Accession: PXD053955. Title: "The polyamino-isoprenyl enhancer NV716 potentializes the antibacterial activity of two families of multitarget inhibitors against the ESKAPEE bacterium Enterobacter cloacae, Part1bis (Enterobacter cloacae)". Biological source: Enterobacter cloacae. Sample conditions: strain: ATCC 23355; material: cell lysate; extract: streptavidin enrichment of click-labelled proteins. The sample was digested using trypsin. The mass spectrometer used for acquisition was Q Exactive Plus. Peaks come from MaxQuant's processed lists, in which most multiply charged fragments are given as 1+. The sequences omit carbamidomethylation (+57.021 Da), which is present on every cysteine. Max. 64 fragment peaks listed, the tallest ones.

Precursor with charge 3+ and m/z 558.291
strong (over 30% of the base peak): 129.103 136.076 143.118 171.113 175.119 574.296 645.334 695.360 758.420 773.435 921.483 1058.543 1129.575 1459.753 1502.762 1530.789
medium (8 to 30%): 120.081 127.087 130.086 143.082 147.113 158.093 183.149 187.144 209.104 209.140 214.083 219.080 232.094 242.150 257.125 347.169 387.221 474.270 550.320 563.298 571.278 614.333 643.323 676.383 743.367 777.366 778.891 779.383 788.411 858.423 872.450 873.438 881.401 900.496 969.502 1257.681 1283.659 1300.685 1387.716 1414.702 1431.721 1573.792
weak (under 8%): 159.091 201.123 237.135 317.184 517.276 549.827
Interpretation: VAAMKAHYQVGGLGDR - very high, 99%
Chemical formula: C72H117N23O21S
Monoisotopic mass: 1671.8515 Da
Share of listed intensity explained: 30%
Cleavages seen: 9 of 15
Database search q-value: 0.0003
Protein: Tryptophan--tRNA ligase (trpS, A0A2T4Y4M3)
Observed mass: 1671.851 Da
Residues the ladder does not order: K5-Y8, Q9-V10, G12-L13, G14-D15
Fragment annotation:
136.076	immonium Y
143.118	a2
158.093	y1-NH3
171.113	b2
175.119	y1
242.150	b3
347.169	y3
517.276	y5
574.296	y6
743.367	y14-NH3++
778.891	y15-NH3++
872.450	b8
1283.659	y12-NH3
1300.685	y12
1414.702	y13-NH3
1431.721	y13
1502.762	y14
1573.792	y15